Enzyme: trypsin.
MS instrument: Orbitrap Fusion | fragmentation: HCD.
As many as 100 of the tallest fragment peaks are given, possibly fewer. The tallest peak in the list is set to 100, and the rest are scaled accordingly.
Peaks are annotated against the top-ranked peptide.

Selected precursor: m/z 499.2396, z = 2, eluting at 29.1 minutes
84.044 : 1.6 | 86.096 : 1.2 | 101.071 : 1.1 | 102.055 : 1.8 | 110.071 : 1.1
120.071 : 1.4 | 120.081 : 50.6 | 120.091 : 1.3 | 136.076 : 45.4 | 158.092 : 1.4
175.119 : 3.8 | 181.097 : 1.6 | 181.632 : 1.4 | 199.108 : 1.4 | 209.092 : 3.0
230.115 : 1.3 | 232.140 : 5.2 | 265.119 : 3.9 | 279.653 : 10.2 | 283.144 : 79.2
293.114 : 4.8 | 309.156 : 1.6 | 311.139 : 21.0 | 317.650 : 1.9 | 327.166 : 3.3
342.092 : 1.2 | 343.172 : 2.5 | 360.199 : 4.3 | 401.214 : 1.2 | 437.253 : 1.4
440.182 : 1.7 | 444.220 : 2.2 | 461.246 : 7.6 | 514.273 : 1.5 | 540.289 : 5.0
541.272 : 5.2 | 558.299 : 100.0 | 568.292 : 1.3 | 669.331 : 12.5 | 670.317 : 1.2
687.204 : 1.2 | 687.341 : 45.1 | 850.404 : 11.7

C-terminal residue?
Arginine (R).

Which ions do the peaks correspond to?
175.119 = y1, 232.140 = y2, 360.199 = y3, 461.246 = y4, 558.299 = y5, 279.653 = y5 2+, 687.341 = y6, 850.404 = y7, 311.139 = b2, 440.182 = b3, 158.092 = y1-NH3, 343.172 = y3-NH3, 444.220 = y4-NH3, 540.289 = y5-H2O, 541.272 = y5-NH3, 669.331 = y6-H2O, 670.317 = y6-NH3, 283.144 = a2, 181.097 = int. PT-H2O, 199.108 = int. PT, 230.115 = int. TQ, 265.119 = int. YE-CO, 293.114 = int. YE, 309.156 = int. PTQ-H2O, 327.166 = int. PTQ, 84.044 = Imm-E-H2O, 101.071 = Imm-Q, 102.055 = Imm-E, 120.081 = Imm-F, 136.076 = Imm-Y

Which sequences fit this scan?
FYEPTQGR
Estimated probability: 99%

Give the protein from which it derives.
ABC transporter B family member 28 (ABCB28, Q8LPQ6), residues 521 to 528 (shared; other genes: 3).

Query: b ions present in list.
b2 and b3.

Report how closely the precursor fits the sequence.
We calculate m/z 499.2405, so the error is -1.9 ppm.